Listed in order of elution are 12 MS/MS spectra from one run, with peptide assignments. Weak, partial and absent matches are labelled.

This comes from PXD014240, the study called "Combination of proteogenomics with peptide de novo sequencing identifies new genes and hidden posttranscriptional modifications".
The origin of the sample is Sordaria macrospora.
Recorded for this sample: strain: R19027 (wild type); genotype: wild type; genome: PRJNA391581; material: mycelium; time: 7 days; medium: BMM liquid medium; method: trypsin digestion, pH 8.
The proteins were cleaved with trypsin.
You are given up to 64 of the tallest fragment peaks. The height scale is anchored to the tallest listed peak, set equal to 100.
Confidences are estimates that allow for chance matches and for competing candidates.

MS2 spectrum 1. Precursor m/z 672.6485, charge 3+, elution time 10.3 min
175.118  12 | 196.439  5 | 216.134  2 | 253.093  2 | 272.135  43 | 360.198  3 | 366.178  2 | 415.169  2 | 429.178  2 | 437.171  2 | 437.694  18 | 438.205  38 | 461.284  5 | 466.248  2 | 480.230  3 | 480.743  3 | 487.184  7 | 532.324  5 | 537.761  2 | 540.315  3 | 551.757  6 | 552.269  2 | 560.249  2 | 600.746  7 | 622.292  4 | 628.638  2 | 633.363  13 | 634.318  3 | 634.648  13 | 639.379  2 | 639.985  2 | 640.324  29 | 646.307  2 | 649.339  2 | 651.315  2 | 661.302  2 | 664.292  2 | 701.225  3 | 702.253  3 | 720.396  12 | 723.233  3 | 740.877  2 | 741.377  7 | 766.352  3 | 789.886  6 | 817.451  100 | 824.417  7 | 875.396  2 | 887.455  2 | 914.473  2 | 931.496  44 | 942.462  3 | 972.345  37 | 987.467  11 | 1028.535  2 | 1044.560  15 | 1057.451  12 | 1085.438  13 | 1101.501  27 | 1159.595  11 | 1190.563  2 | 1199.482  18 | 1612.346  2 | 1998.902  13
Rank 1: RDPS[Phospho]PSHDINPSTAASKR
Chance of being right: 0.98
Molecular formula: C79H131N28O32P
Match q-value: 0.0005
Measured neutral mass: 2014.924 Da
Fragment ions:
y8	817.451
y9	931.496
b2	272.135
b4-H3PO4	438.205
b8	972.345
y12-NH3(2+)	640.324
b10-H3PO4	1101.501
b10	1199.482
b8-H3PO4(2+)	437.694
y10	1044.560
y6	633.363
b9	1085.438
y7	720.396
y1	175.118
y11	1159.595
b9-H3PO4	987.467
y4	461.284
y5	532.324
b6-H3PO4	622.292
b6-H2O	702.253
internal PS[Phospho]PSHD	701.225
internal HD	253.093
precursor-H3PO4(3+)	639.985
internal HDI	366.178
y9-NH3	914.473
y14(2+)	740.877
internal SK	216.134
y9(2+)	466.248

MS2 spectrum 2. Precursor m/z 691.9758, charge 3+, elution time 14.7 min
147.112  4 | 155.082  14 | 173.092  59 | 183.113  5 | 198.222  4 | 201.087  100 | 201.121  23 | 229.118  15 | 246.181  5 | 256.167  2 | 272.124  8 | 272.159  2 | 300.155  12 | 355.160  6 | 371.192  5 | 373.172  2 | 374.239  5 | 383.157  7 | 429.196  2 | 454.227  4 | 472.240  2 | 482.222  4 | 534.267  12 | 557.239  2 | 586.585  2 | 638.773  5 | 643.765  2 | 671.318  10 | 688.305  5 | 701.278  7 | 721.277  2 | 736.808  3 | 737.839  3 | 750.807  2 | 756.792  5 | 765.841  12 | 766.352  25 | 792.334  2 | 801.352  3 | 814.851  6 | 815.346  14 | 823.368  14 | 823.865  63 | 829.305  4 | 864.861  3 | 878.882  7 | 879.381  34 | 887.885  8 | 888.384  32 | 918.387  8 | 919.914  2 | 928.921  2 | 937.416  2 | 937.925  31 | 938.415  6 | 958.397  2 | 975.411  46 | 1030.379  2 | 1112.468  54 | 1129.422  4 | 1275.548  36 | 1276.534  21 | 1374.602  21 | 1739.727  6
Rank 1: AEVEN[Deamidated]GVVYHGSC[Carbamidomethyl]HC[Carbamidomethyl]GAVK
Chance of being right: 0.85
Molecular formula: C86H132N26O30S2
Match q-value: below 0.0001
Measured neutral mass: 2072.906 Da
Fragment ions:
b2	201.087
a2	173.092
y10	1112.468
y9	975.411
y11	1275.548
y16-NH3(2+)	879.381
internal EV-CO	201.121
y12	1374.602
internal EV	229.118
y15(2+)	823.368
b3	300.155
y5	534.267
y14(2+)	765.841
y6	671.318
internal N[Deamidated]GV	272.124
y16(2+)	887.885
y8	918.387
y16-H2O(2+)	878.882
y15-NH3(2+)	814.851
y4	374.239
internal N[Deamidated]GVV	371.192
y2	246.181
y1	147.112
y17(2+)	937.416
a3	272.159
internal GVV	256.167
b4	429.196
y9-NH3	958.397

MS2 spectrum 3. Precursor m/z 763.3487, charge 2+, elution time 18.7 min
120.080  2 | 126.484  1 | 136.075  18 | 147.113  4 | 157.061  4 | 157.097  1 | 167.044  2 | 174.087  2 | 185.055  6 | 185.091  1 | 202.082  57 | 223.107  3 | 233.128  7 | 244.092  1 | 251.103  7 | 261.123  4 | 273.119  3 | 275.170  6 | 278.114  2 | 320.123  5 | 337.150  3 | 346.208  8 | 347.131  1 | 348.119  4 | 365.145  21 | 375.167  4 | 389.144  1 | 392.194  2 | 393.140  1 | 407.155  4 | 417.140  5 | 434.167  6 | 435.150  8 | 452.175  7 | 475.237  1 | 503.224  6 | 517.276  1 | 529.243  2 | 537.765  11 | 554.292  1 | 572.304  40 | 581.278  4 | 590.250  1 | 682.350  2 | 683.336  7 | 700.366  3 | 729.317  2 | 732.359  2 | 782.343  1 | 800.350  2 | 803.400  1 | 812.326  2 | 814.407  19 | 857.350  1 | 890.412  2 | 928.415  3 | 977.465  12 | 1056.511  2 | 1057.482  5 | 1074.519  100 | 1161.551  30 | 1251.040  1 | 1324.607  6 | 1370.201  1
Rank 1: SNYSPYNQPEAGAK
Chance of being right: 0.99
Molecular formula: C66H96N18O24
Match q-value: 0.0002
Measured neutral mass: 1524.683 Da
Fragment ions:
y10	1074.519
b2	202.082
y6	572.304
y11	1161.551
b3	365.145
y8	814.407
Y immonium	136.075
y9	977.465
y10(2+)	537.765
b4-NH3	435.150
y4	346.208
internal YS	251.103
y7-NH3	683.336
b4	452.175
internal PY-CO	233.128
internal PYNQ	503.224
b4-H2O	434.167
y3	275.170
y12	1324.607
b2-NH3	185.055
y10-NH3	1057.482
internal PY	261.123
b3-NH3	348.119
y1	147.113
internal PYN	375.167
y11(2+)	581.278
internal YS-CO	223.107
a3	337.150
y7	700.366
internal PYNQPE	729.317
y10-H2O	1056.511
internal NY	278.114
y10-NH3(2+)	529.243
y7-H2O	682.350
a2	174.087
y6-H2O	554.292
internal SP	185.091
b3-H2O	347.131
internal SP-CO	157.097

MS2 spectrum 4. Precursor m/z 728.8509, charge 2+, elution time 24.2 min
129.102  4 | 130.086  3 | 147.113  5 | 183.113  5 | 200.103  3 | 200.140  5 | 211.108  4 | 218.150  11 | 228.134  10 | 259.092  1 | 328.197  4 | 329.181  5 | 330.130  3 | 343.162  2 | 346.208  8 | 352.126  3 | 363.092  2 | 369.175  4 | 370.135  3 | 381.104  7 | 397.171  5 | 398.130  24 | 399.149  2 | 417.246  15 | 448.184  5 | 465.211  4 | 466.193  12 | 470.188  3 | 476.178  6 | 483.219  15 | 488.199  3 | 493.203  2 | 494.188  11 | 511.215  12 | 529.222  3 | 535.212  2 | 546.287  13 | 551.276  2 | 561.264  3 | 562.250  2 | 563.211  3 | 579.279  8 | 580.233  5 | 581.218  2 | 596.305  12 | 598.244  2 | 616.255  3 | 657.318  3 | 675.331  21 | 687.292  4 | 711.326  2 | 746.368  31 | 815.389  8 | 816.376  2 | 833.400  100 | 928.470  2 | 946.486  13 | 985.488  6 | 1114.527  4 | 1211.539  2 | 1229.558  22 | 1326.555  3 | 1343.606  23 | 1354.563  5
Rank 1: INDE[Dehydrated]GLSAEEAQAK
Chance of being right: 0.60
Not ruled out: IND[Dehydrated]EGLSAEEAQAK (0.05)
Too few site-determining ions to place the modification firmly.
Measured neutral mass: 1455.687 Da
Fragment ions (top candidate):
y8	833.400
y7	746.368
internal NDE[Dehydrated]G	398.130
y13	1343.606
y12	1229.558
y6	675.331
y4	417.246
a5	483.219
y9	946.486
y5	546.287
b5	511.215
y2	218.150
b5-NH3	494.188
b2	228.134
y8-H2O	815.389
y3	346.208
y10-H2O	985.488
y1	147.113
y3-NH3	329.181
internal DE[Dehydrated]GL	397.171
a2	200.140
b2-NH3	211.108
y11	1114.527
y1-H2O	129.102
internal E[Dehydrated]GLS	369.175
y3-H2O	328.197
y6-H2O	657.318
y1-NH3	130.086
internal AEE	330.130
internal AQ	200.103
b3	343.162
b7	711.326
b5-H2O	493.203
y9-H2O	928.470
y8-NH3	816.376
internal EE	259.092

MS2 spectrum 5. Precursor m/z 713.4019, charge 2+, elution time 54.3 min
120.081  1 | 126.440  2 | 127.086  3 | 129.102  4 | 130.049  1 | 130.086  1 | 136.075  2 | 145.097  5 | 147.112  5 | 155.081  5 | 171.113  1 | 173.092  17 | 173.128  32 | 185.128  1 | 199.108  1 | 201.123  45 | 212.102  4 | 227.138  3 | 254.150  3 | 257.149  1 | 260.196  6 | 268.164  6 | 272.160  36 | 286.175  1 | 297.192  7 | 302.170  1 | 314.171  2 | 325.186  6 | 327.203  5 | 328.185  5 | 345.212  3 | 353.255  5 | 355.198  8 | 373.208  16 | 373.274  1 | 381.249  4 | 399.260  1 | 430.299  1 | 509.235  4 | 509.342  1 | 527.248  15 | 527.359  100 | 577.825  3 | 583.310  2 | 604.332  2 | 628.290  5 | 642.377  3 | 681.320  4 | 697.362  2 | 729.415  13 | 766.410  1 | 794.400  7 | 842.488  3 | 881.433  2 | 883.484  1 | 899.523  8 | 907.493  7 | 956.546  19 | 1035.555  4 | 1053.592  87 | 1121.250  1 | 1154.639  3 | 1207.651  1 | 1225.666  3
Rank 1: SLATPGGISDPGLIK
Chance of being right: 0.99
Molecular formula: C63H108N16O21
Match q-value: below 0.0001
Measured neutral mass: 1424.789 Da
Fragment ions:
y5	527.359
y11	1053.592
b2	201.123
b3	272.160
a2	173.128
y10	956.546
internal AT	173.092
b4	373.208
internal PGGISD	527.248
y7	729.415
b4-H2O	355.198
y9	899.523
internal PGGI	325.186
internal PGL	268.164
y2	260.196
y1	147.112
internal PG	155.081
internal AT-CO	145.097
y1-H2O	129.102
internal PGLI	381.249
internal PGG	212.102
y12(2+)	577.825
y8	842.488
y13	1225.666
b3-H2O	254.150
internal PG-CO	127.086
y12	1154.639
y6	642.377
a4	345.212
b10-H2O	881.433
y13-H2O(2+)	604.332
internal GI	171.113
y1-NH3	130.086
b9-H2O	766.410
internal LAT	286.175
y13-H2O	1207.651
y3	373.274
y4	430.299
internal LA	185.128
internal TP	199.108

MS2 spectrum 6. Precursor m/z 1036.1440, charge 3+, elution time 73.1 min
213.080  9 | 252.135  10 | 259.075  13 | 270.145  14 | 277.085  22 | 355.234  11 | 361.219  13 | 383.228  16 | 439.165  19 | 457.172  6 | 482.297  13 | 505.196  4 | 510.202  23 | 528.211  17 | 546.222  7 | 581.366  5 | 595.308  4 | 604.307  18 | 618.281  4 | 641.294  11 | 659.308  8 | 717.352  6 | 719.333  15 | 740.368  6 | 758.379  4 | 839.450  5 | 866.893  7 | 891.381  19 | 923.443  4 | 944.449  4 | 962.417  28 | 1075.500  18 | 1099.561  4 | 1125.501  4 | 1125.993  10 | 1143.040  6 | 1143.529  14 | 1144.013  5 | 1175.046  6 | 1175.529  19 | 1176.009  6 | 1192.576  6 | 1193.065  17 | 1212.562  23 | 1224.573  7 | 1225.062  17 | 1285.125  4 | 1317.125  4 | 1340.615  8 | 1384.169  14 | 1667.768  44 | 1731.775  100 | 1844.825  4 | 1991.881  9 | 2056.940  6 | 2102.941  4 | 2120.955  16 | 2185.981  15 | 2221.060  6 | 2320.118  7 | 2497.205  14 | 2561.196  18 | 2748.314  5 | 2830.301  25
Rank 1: EM[Oxidation]PTAIVVEEMIPM[Dioxidation]FQHLAGDDQDSVR
Chance of being right: 0.55
Not ruled out: EM[Oxidation]PTAIVVEEM[Dioxidation]IPMFQHLAGDDQDSVR (0.30)
Too few site-determining ions to place the modification firmly.
Measured neutral mass: 3105.410 Da
Fragment ions (top candidate):
y9	962.417
y11	1212.562
b2	277.085
internal M[Dioxidation]FQ	439.165
y8	891.381
y22	2561.196
y5	604.307
y10	1075.500
b5-H2O	528.211
y18	2120.955
internal PTAI	383.228
y6	719.333
internal PTA	270.145
y3	361.219
b2-H2O	259.075
internal PTAIV	482.297
b6-H2O	641.294
internal PTA-H2O	252.135
y19(2+) M+1	1125.993
y17	1991.881
y12	1340.615
b6	659.308
y21(2+)	1224.573
b5	546.222
b4-H2O	457.172
y20(2+)	1175.046
b7-H2O	740.368
internal PTAIVV	581.366
b6-CH4SO	595.308
b7	758.379
y19(2+)	1125.501
y18-H2O	2102.941

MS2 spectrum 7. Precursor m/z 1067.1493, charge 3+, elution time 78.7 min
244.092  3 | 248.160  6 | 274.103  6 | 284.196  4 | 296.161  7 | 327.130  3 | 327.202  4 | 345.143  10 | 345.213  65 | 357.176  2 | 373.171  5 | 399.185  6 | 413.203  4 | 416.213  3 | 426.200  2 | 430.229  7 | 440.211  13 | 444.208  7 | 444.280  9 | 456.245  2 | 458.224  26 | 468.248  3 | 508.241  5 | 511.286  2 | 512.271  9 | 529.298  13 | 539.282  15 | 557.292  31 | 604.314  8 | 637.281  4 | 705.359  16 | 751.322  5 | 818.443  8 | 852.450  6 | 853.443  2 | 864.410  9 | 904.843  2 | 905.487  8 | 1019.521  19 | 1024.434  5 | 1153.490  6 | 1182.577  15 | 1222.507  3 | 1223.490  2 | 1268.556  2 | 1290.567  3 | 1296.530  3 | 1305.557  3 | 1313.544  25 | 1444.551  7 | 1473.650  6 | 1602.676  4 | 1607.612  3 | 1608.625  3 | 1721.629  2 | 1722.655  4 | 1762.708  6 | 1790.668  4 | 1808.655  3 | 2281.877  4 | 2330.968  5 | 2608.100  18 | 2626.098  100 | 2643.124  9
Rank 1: VTGDALPPTP[Oxidation]DENLC[Carbamidomethyl]EC[Carbamidomethyl]MYNSLTC[Carbamidomethyl]VPTK picked at isotope +1
Chance of being right: 0.30
Not ruled out: VTGDALPP[Oxidation]TPDENLC[Carbamidomethyl]EC[Carbamidomethyl]MYNSLTC[Carbamidomethyl]VPTK picked at isotope +1 (0.25); VTGDALP[Oxidation]PTPDENLC[Carbamidomethyl]EC[Carbamidomethyl]MYNSLTC[Carbamidomethyl]VPTK picked at isotope +1 (0.25)
Too few site-determining ions to place the modification firmly.
Measured neutral mass: 3198.426 Da (M+1 peak)
Fragment ions (top candidate):
y3	345.213
b6	557.292
y9	1019.521
y6	705.359
y10	1182.577
b6-H2O	539.282
a6	529.298
internal TGDA	345.143
y4	444.280
y7	818.443
y5	604.314
internal PPT	296.161
b5	444.208
internal TGD	274.103
y12	1473.650
b9	852.450
y2	248.160
b4	373.171
y3-H2O	327.202
a5	416.213
internal GDA	244.092
b5-H2O	426.200
internal ENL	357.176

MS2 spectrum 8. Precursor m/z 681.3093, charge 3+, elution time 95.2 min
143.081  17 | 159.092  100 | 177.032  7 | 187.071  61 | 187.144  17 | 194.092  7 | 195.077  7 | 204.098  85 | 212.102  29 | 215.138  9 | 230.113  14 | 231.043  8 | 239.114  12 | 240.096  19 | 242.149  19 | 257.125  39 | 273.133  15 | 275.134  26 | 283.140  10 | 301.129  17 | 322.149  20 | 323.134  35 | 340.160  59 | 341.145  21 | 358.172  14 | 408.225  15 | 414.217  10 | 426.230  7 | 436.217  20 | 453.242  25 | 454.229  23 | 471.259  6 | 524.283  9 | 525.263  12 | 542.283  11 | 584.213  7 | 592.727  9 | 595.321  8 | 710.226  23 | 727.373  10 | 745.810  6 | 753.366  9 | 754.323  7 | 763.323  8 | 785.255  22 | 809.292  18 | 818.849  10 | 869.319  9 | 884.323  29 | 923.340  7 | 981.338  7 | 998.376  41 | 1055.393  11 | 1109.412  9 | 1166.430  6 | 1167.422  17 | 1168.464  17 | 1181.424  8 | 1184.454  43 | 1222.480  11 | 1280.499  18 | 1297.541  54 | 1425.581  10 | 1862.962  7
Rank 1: VC[Glutathione]NYVNWIQQTIAAN
Chance of being right: 0.85
Molecular formula: C87H132N24O29S2
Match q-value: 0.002
Measured neutral mass: 2040.906 Da
Fragment ions:
W immonium	159.092
y2	204.098
y2-NH3	187.071
internal QQT-H2O	340.160
b8	1297.541
b7	1184.454
b6	998.376
y3-H2O	257.125
internal QT-H2O	212.102
b5	884.323
y3	275.134
b4	785.255
internal IQ	242.149
b8-NH3	1280.499
internal AA	143.081
internal NW	301.129
b7-NH3	1167.422
internal TI-CO	187.144
internal NW-CO	273.133
internal QT	230.113
internal QQT	358.172
b9	1425.581
y7-H2O	727.373
internal TI	215.138
b6-NH3	981.338
y5-H2O	471.259
b7-H2O	1166.430

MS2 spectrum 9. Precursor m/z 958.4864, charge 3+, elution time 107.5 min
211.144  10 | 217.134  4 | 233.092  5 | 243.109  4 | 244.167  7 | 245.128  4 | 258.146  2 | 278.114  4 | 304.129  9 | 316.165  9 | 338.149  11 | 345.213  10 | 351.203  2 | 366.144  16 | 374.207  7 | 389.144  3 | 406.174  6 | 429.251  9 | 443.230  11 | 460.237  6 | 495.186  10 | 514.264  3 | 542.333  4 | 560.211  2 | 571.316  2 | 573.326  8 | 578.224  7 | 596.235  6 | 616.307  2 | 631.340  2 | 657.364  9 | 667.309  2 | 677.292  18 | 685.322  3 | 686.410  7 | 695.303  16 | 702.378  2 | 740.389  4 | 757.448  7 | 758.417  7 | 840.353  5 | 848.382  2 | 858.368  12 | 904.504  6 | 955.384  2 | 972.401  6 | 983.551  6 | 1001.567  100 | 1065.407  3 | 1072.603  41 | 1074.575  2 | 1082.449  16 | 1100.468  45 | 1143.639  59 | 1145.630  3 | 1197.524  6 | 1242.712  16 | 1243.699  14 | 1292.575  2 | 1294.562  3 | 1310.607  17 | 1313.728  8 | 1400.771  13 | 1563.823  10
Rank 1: W[Oxidation]YETVYNQPIYSAVAAPFALLDTPK
Chance of being right: 0.75
Measured neutral mass: 2872.437 Da
Fragment ions:
y9	1001.567
y11	1143.639
b8	1100.468
y10	1072.603
b5-H2O	677.292
b10	1310.607
y12	1242.712
b8-H2O	1082.449
b5	695.303
b2	366.144
y14	1400.771
b6	858.368
a2	338.149
internal PI	211.144
y15	1563.823
b3	495.186
y3	345.213
internal APF	316.165
y13(2+)	657.364
internal PFAL	429.251
y5	573.326
y13	1313.728
internal PIY	374.207
y6	686.410
y7	757.448
y2	244.167
b4-H2O	578.224
b4	596.235
y4	460.237
b9	1197.524
y8	904.504
internal YNQ	406.174
y9-H2O	983.551
b7	972.401
b6-H2O	840.353
internal PF-CO	217.134
internal NQ	243.109
internal YN	278.114
internal PF	245.128
internal PFALL	542.333
b10-H2O	1292.575
internal PIYSAV	631.340
internal SAV	258.146
b7-NH3	955.384
a5	667.309

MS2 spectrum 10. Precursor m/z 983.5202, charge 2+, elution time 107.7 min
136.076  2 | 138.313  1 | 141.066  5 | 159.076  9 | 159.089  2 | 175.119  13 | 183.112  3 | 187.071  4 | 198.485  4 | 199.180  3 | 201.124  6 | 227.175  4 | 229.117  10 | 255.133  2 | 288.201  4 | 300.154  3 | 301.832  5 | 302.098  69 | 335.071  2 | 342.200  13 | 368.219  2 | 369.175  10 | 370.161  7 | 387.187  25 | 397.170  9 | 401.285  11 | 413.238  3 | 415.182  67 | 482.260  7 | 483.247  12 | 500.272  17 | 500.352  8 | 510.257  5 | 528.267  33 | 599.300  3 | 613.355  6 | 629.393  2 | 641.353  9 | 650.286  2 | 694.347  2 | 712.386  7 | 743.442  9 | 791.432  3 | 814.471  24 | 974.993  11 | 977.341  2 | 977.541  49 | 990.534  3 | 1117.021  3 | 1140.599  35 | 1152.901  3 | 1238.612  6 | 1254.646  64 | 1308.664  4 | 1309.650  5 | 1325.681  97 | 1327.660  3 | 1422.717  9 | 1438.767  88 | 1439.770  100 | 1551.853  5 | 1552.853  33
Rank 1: N[Deamidated]ADLILANYYANEVLLR
Chance of being right: 0.98
Molecular formula: C89H140N22O28
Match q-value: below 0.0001
Measured neutral mass: 1965.026 Da
Fragment ions:
y12 M+1	1439.770
y11	1325.681
y12	1438.767
b3	302.098
b4	415.182
y10	1254.646
y8	977.541
y9	1140.599
b5	528.267
a4	387.187
y7	814.471
a5	500.272
y1	175.119
internal DLI	342.200
y3	401.285
precursor-NH3(2+)	974.993
internal DL	229.117
b4-H2O	397.170
a2	159.076
b6	641.353
y6	743.442
y4	500.352
b7	712.386
internal DL-CO	201.124
a6	613.355
b5-H2O	510.257
y13	1551.853
y11-NH3	1308.664
y2	288.201
b2	187.071
internal LI	227.175
internal LI-CO	199.180
internal ADL	300.154
internal ADLI	413.238
y5	629.393
Y immonium	136.076

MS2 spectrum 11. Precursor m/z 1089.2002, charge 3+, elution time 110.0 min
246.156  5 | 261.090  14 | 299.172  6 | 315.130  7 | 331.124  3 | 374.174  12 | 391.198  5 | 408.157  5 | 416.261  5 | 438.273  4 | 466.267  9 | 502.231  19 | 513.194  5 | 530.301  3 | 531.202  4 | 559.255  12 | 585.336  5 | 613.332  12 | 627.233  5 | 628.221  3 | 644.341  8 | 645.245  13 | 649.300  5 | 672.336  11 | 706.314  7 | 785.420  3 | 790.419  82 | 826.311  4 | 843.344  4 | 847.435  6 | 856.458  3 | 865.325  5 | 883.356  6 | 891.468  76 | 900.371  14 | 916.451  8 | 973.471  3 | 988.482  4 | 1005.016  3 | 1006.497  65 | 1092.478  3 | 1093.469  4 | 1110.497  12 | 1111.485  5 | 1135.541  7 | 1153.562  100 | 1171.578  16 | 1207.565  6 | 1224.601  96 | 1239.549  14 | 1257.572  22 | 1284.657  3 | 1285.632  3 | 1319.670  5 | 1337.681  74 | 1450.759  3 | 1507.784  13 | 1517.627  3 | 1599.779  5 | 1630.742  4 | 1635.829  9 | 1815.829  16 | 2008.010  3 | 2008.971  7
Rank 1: NAESENPTGPIFP[Oxidation]M[Oxidation]IQGILAFDTPYNGLAR
Chance of being right: 0.75
Measured neutral mass: 3264.579 Da
Fragment ions:
y10	1153.562
y11	1224.601
y7	790.419
y8	891.468
y12	1337.681
y9	1006.497
b12	1257.572
internal P[Oxidation]M[Oxidation]IQ	502.231
b17	1815.829
b9	900.371
b12-H2O	1239.549
internal P[Oxidation]M[Oxidation]	261.090
b6	645.245
y14	1507.784
internal P[Oxidation]M[Oxidation]IQG	559.255
b11	1110.497
internal PTGPIF	613.332
internal P[Oxidation]M[Oxidation]I	374.174
internal P[Oxidation]M[Oxidation]IQGI	672.336
internal PTGPI	466.267
y15	1635.829
y10-H2O	1135.541
b3	315.130
internal IQG	299.172
y11-NH3	1207.565
internal FP[Oxidation]M[Oxidation]	408.157
y12-H2O	1319.670
y4	416.261
b5-H2O	513.194
y2	246.156
b6-H2O	627.233
b8	843.344
b11-NH3	1093.469
b15	1630.742
b8-NH3	826.311
b5	531.202
y9-H2O	988.482
y13	1450.759
y18(2+)	1005.016
internal SEN	331.124
b6-NH3	628.221
b11-H2O	1092.478
y5	530.301

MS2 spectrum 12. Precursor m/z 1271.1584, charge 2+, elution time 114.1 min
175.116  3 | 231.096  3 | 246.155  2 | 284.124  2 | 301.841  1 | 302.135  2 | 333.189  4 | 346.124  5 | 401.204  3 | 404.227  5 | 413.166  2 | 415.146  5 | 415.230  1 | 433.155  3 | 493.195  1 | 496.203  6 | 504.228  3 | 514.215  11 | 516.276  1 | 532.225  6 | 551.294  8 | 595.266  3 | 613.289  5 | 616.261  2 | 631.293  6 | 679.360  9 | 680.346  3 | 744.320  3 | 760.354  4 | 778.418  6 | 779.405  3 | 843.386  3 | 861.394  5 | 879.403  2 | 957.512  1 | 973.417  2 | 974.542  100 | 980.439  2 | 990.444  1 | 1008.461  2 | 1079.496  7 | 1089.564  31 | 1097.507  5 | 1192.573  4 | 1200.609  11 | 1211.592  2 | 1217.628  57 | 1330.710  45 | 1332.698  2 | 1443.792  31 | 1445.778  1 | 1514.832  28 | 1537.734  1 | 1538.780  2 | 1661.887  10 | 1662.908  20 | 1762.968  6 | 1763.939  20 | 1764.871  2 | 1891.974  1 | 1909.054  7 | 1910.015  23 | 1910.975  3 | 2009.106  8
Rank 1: TEDSVVFTFALIQDPVVQFASAR picked at isotope +1
Chance of being right: 0.99
Molecular formula: C116H178N28O36
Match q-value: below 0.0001
Measured neutral mass: 2540.302 Da (M+1 peak)
Fragment ions:
y9	974.542
y11	1217.628
y12	1330.710
y10	1089.564
y13	1443.792
y14	1514.832
y17	1910.015
y11-NH3	1200.609
b5-H2O	514.215
y15	1661.887
y6	679.360
y5	551.294
y18	2009.106
b10-H2O	1079.496
y16	1762.968
b5	532.225
y7	778.418
b6	631.293
b10	1097.507
b8-H2O	861.394
b3	346.124
b6-H2O	613.289
b4-H2O	415.146
y4	404.227
b7-H2O	760.354
y3	333.189
b11-H2O	1192.573
a5	504.228
b4	433.155
b2	231.096
y1	175.116
internal DSVV	401.204
internal DSV	302.135
internal DSV-H2O	284.124
b9-H2O	1008.461
b8	879.403
y2	246.155
y9-NH3	957.512
y17-H2O	1891.974